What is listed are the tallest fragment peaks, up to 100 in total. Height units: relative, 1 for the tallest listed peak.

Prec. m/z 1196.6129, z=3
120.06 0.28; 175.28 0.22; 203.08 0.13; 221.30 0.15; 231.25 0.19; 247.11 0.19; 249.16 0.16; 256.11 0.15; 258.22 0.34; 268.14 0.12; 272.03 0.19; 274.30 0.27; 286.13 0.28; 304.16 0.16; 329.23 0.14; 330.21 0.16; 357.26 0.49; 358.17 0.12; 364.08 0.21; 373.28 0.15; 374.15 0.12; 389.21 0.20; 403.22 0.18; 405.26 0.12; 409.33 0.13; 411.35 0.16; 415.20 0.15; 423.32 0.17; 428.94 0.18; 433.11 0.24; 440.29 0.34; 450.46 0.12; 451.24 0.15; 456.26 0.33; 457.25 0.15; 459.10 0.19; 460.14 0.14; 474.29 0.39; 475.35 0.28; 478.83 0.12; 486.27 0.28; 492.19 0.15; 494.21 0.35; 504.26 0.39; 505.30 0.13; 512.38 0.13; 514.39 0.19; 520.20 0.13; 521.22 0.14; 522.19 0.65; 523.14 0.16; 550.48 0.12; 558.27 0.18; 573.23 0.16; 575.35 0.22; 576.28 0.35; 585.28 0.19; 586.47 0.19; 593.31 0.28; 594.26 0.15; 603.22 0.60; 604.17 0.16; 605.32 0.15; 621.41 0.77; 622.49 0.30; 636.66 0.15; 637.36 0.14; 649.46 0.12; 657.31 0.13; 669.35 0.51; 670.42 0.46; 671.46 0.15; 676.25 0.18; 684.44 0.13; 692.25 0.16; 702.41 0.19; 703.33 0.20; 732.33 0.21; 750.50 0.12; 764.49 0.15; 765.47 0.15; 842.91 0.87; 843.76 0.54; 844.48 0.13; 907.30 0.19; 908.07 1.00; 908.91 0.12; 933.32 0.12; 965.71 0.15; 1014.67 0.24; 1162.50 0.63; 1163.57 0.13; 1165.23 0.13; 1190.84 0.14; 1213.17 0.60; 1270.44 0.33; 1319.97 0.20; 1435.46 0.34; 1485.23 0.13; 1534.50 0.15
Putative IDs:
1) FTN[Deamidated]SAVVETVDTPVVVDEPRPVENVEQPVPAPR [75%]
2) FTNSAVVETVDTPVVVDEPRPVEN[Deamidated]VEQPVPAPR [10%]
3) FTNSAVVETVDTPVVVDEPRPVENVEQ[Deamidated]PVPAPR [5%]
Peak labels, taking the likeliest candidate:
120.06 → imm F
175.28 → y1
249.16 → b2
272.03 → y2
364.08 → b3
433.11 → b4-H2O
440.29 → y4
451.24 → b4
504.26 → b5-H2O
505.30 → b5-H2O 13C
522.19 → b5
523.14 → b5 13C
603.22 → b6-H2O
604.17 → b6-H2O 13C
621.41 → b6
622.49 → b6 13C
702.41 → b7-H2O
703.33 → b7-NH3
764.49 → y7
842.91 → y15++
1014.67 → y18++
1162.50 → y21++
1190.84 → precursor-H2O+++
1270.44 → y23++
1319.97 → y24++

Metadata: Sample conditions: organism: Salmonella enterica serovar Typhimurium; material: cells; medium: M9CA medium with glucose. Proteins were cut into peptides with trypsin. Source instrument: Orbitrap Fusion Lumos. The fragment scans are low resolution (about ±0.5 m/z).